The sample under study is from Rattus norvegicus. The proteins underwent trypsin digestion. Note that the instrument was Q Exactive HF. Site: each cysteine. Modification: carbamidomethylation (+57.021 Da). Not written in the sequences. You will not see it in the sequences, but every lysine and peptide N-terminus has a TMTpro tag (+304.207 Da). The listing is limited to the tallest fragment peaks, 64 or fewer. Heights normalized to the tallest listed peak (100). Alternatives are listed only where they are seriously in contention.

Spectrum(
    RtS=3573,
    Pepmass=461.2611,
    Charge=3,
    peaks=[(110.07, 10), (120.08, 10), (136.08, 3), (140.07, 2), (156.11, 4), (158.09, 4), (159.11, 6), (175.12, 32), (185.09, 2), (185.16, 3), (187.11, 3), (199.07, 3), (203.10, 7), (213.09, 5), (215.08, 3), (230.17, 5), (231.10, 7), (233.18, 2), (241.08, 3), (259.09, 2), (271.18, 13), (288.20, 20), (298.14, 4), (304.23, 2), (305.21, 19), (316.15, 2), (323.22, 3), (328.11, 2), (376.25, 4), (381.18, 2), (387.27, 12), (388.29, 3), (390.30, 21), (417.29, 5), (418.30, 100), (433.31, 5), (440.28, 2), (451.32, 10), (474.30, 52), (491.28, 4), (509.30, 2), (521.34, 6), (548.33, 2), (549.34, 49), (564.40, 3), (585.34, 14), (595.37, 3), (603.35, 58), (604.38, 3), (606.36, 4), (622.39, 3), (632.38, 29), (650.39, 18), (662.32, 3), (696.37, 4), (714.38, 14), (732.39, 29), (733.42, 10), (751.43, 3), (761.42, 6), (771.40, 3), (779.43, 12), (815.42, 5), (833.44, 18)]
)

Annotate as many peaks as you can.
y1-NH3+ 158.09, int(SV-CO) 159.11, y1+ 175.12, int(SV) 187.11, int(TE-CO) 203.10, int(TE-H2O) 213.09, int(TE) 231.10, int(EE-H2O) 241.08, int(EE) 259.09, y2-NH3+ 271.18, y2+ 288.20, int(ESV-H2O) 298.14, intact tag 305.21, int(ESV) 316.15, y3+ 387.27, a1+ 390.30, b1+ 418.30, y4+ 474.30, a2+ 521.34, b2+ 549.34, y5-H2O+ 585.34, y5+ 603.35, a3+ 622.39, b3-H2O+ 632.38, b3+ 650.39, y6-H2O+ 714.38, y6+ 732.39, a4+ 751.43, b4-H2O+ 761.42, b4+ 779.43, y7-H2O+ 815.42, y7+ 833.44

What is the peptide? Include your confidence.
LMTEESVIR
Confidence in the match: 99%